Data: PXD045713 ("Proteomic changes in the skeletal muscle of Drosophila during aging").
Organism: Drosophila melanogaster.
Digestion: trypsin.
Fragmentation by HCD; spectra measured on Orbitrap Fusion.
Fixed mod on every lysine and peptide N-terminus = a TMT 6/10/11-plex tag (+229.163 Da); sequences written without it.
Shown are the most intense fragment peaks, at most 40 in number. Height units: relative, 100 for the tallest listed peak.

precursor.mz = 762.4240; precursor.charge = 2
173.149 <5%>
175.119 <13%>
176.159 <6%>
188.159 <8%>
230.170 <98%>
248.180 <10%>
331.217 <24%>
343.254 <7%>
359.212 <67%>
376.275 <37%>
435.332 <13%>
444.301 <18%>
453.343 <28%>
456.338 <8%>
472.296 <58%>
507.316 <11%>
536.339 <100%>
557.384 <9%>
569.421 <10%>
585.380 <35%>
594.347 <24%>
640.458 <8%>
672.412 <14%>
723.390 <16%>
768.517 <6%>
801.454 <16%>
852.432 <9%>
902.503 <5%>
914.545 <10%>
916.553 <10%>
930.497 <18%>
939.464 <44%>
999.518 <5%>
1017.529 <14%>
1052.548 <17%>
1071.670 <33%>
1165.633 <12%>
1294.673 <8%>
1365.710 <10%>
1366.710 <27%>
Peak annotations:
ion	m/z
y1+	376.275
y2+	507.316
y3+	594.347
y4+	723.390
y5+	852.432
y6+	939.464
y7+	1052.548
y8+	1165.633
b1+	359.212
b2+	472.296
b3+	585.380
b4+	672.412
b5+	801.454
b6+	930.497
b7+	1017.529
b7-H2O+	999.518
a1+	331.217
a2+	444.301
a3+	557.384
a6+	902.503
whole tag	230.170
Suggested sequence: ELISEESMK
Est. probability: 99%
Mods: only the fixed ones
Calculated monoisotopic mass: 1522.8318 Da
Error: +1.1 ppm
Order not fixed by the main ion series: none